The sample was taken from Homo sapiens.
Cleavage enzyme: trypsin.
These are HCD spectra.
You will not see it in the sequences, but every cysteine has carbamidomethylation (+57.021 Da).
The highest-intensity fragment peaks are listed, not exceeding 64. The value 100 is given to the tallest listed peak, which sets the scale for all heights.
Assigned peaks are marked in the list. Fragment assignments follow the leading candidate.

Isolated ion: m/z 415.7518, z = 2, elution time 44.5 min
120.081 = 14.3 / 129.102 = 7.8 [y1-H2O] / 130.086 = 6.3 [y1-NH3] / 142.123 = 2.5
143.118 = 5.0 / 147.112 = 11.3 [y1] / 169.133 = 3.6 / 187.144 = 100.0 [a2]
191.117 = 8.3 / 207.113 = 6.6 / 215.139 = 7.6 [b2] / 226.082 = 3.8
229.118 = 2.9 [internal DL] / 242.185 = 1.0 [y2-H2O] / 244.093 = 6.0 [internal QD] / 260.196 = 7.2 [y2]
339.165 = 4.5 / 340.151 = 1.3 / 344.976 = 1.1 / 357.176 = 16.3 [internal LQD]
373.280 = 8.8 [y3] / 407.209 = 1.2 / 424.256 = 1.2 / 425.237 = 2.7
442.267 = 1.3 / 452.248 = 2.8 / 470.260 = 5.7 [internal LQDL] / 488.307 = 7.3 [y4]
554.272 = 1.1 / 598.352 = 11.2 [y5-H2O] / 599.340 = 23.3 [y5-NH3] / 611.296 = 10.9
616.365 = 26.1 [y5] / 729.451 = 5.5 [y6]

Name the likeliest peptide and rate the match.
1. TLQDLLK	almost certain

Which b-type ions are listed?
b2.